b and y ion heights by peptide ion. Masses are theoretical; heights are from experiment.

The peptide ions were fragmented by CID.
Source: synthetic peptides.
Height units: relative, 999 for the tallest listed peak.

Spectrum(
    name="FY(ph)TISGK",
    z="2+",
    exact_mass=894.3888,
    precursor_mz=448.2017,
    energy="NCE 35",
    mz=np.array([147.113,204.134,291.166,374.667,391.105,404.250,492.153,505.298,605.237,692.269,748.328,749.291]),
    rel_int=np.array([50,110,400,10,589,140,200,999,50,50,410,120]),
    assignment=["y1","y2","y3","y6^2","b2","y4","b3","y5","b4","b5","y6","b6"]
)

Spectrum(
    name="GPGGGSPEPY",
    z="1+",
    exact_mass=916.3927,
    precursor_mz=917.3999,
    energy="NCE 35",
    mz=np.array([279.134,408.177,413.178,505.229,510.231,592.261,639.273,649.283,706.304,736.326,763.326,860.378]),
    rel_int=np.array([562,16,62,671,31,172,999,31,62,156,219,94]),
    assignment=["y2","y3","b6","y4","b7","y5","b8","y6","y7","b9","y8","y9"]
)

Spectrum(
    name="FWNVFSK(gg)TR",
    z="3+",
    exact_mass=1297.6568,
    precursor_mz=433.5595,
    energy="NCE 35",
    mz=np.array([175.119,259.656,276.167,303.172,334.155,376.706,426.240,448.198,483.262,512.256,518.305,547.266,562.780,576.301,605.337,694.335,752.405,781.367,851.473]),
    rel_int=np.array([240,170,609,509,749,819,130,240,789,120,330,749,40,559,999,120,310,40,10]),
    assignment=["y1","y3^2","y2","y4^2","b2","y5^2","y6^2","b3","y7^2","b7^2","y3","b4","b8^2","y8^2","y4","b5","y5","b6","y6"]
)

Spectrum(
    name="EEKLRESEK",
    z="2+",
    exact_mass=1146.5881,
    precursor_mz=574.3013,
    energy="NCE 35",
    mz=np.array([276.155,363.187,381.211,436.727,445.259,492.230,500.271,501.249,509.780,648.331,761.415,785.415,872.447,889.510,1001.490]),
    rel_int=np.array([307,230,154,230,692,230,230,615,999,154,230,154,384,154,615]),
    assignment=["y2","y3","y6^2","b7^2","y7^2","y4","b4","b8^2","y8^2","y5","y6","b6","b7","y7","b8"]
)

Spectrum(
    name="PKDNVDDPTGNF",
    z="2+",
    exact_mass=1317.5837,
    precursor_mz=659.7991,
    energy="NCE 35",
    mz=np.array([226.155,280.129,337.151,341.182,438.198,455.225,491.727,520.238,535.251,554.293,577.260,611.273,650.278,669.320,765.305,784.347,864.373,881.400,978.416,982.448,1039.469,1093.443,1153.512,1221.538]),
    rel_int=np.array([20,30,20,20,50,30,20,30,949,250,320,20,200,230,80,999,30,20,20,140,110,30,20,10]),
    assignment=["b2","y2","y3","b3","y4","b4","b9^2","b10^2","y5","b5","b11^2","y11^2","y6","b6","y7","b7","y8","b8","y9","b9","b10","y10","b11","y11"]
)

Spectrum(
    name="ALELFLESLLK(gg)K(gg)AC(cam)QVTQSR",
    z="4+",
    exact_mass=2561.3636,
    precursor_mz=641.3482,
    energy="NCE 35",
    mz=np.array([314.171,390.210,427.255,439.711,491.257,516.275,553.970,574.324,582.981,590.326,596.299,625.995,663.690,691.378,712.713,717.368,718.384,750.407,773.910,793.421,831.116,873.968,938.489,995.031,1068.565]),
    rel_int=np.array([20,10,10,10,40,20,10,10,10,20,20,10,20,10,60,30,20,260,10,999,30,10,10,10,10]),
    assignment=["b3","y3","b4","y7^2","y4","y11^3","y12^3","b5","y13^3","y5","y9^2","y14^3","y15^3","b16^3","y16^3","y10^2","y6","y17^3","y11^2","y18^3","y19^3","y13^2","y14^2","y15^2","y16^2"]
)

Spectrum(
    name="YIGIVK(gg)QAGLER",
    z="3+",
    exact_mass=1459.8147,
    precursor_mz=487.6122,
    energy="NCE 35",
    mz=np.array([277.155,334.176,447.260,458.766,474.267,507.788,545.304,546.329,564.330,592.841,649.383,673.363]),
    rel_int=np.array([100,10,30,50,70,80,40,30,20,999,20,20]),
    assignment=["b2","b3","b4","b7^2","y4","y8^2","y5","b5","y9^2","y10^2","y11^2","y6"]
)

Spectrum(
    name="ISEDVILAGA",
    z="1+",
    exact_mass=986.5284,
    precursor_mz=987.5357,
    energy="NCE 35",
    mz=np.array([444.282,445.193,544.261,657.345,658.377,770.429,787.420,841.467,874.452,898.488]),
    rel_int=np.array([30,20,70,290,10,260,10,999,10,410]),
    assignment=["y5","b4","b5","b6","y7","b7","y8","b8","y9","b9"]
)

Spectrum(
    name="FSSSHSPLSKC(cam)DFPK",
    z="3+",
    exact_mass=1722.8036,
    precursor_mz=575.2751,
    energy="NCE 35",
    mz=np.array([235.108,244.166,322.140,333.649,391.234,397.697,409.172,422.203,441.213,465.719,497.755,506.261,529.767,546.231,589.797,609.782,633.263,658.327,666.292,667.296,701.843,730.315,740.830,745.359,788.875,794.387,843.400,881.419,930.432,1091.555,1178.587]),
    rel_int=np.array([70,70,10,20,260,30,20,10,60,10,350,30,110,150,160,20,40,250,130,310,210,20,170,999,509,160,70,70,60,40,20]),
    assignment=["b2","y2","b3","y5^2","y3","y6^2","b4","b8^2","y7^2","b9^2","y8^2","y4","b10^2","b5","y10^2","b11^2","b6","y11^2","y5","b12^2","y12^2","b7","b13^2","y13^2","y14^2","y6","b8","y7","b9","y9","y10"]
)

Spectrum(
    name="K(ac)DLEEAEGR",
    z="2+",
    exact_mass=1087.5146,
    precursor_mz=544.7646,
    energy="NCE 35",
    mz=np.array([175.119,232.140,286.140,361.183,399.224,429.198,432.220,528.266,561.263,657.309,690.305,728.346,803.389,857.389,914.410,918.416]),
    rel_int=np.array([20,310,500,260,490,20,519,340,719,170,709,100,999,170,20,180]),
    assignment=["y1","y2","b2","y3","b3","b7^2","y4","b4","y5","b5","y6","b6","y7","b7","b8","y8"]
)

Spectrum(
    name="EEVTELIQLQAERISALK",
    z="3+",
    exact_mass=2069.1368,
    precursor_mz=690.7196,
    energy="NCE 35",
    mz=np.array([259.092,344.229,408.751,418.266,444.269,508.298,531.350,564.840,628.870,685.412,741.954,806.475,856.999,887.531,906.533,1128.674]),
    rel_int=np.array([20,60,10,10,80,90,10,140,529,10,899,639,999,20,270,20]),
    assignment=["b2","y6^2","y7^2","y4","y8^2","y9^2","y5","y10^2","y11^2","y12^2","y13^2","y14^2","y15^2","y8","y16^2","y10"]
)

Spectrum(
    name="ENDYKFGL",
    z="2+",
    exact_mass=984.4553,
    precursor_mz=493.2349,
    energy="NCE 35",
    mz=np.array([189.123,244.093,336.192,359.120,371.692,427.688,428.714,464.287,522.183,627.350,742.377,854.368]),
    rel_int=np.array([140,30,390,20,30,60,30,999,10,220,200,30]),
    assignment=["y2","b2","y3","b3","y6^2","b7^2","y7^2","y4","b4","y5","y6","b7"]
)

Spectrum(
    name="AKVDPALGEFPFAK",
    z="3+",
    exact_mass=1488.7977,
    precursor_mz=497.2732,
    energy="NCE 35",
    mz=np.array([147.113,200.139,218.150,231.639,256.147,291.666,299.208,305.173,348.208,365.218,369.695,376.719,398.205,414.235,441.240,454.747,462.271,490.266,511.287,514.774,538.792,563.301,582.325,596.306,609.340,636.835,645.840,672.353,695.409,738.382,752.430,795.404,881.473,908.488,1028.541]),
    rel_int=np.array([20,30,20,50,10,70,20,100,949,40,70,440,589,100,789,639,420,30,40,310,60,20,909,30,809,60,40,330,529,340,90,999,90,80,20]),
    assignment=["y1","b2","y2","y4^2","b5^2","b6^2","b3","y5^2","b7^2","y3","y6^2","b8^2","y7^2","b4","b9^2","y8^2","y4","y9^2","b5","b10^2","y10^2","b11^2","b6","y11^2","y5","b12^2","y12^2","b13^2","b7","y6","b8","y7","b9","y8","b10"]
)

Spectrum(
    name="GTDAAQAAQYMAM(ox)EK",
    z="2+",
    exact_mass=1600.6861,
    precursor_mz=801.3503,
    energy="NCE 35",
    mz=np.array([274.103,276.155,345.140,416.178,423.191,458.699,494.228,529.736,544.236,593.765,615.273,625.268,629.284,664.802,686.310,722.316,772.840,788.332,814.369,916.390,977.432,987.427,1058.464,1108.473,1179.510,1186.523,1257.560,1326.545,1328.597,1443.624,1455.588]),
    rel_int=np.array([23,46,138,126,230,23,448,80,115,34,299,436,390,57,310,69,264,505,115,517,264,999,792,356,218,402,344,103,11,11,161]),
    assignment=["b3","y2","b4","b5","y3","y7^2","y4","y9^2","b6","y10^2","b7","y5","y11^2","y12^2","b8","y13^2","y14^2","y6","b9","y7","b10","y8","y9","b11","b12","y10","y11","b13","y12","y13","b14"]
)